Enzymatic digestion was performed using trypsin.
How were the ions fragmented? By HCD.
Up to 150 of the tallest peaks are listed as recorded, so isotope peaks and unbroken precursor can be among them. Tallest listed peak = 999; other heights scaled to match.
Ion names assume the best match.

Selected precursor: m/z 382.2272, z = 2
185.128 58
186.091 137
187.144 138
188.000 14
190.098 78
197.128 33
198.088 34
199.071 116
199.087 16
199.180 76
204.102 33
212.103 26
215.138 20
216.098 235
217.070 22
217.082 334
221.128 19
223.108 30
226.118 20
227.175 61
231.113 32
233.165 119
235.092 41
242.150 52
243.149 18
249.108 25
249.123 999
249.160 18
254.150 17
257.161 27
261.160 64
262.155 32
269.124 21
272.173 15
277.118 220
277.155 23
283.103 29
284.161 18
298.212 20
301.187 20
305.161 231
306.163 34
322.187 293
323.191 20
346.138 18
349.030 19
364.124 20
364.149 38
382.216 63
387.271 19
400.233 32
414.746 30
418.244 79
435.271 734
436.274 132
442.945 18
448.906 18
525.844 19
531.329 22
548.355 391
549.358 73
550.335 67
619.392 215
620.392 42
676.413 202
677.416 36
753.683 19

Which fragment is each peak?
322.187 -> y2 | 435.271 -> y3 | 548.355 -> y4 | 619.392 -> y5 | 676.413 -> y6 | 216.098 -> b3 | 305.161 -> y2-NH3 | 418.244 -> y3-NH3 | 531.329 -> y4-NH3 | 198.088 -> b3-H2O | 185.128 -> internal AI | 199.180 -> internal IL-CO | 227.175 -> internal IL | 233.165 -> internal LF-CO | 242.150 -> internal GAI | 261.160 -> internal LF | 298.212 -> internal AIL | 306.163 -> y2-NH3 iso1 | 323.191 -> y2 iso1 | 436.274 -> y3 iso1 | 549.358 -> y4 iso1 | 620.392 -> y5 iso1 | 677.416 -> y6 iso1

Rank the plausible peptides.
SGAILFR (0.99)

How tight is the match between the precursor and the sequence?
Since the calculated m/z is 382.2267, the error works out to +1.3 ppm.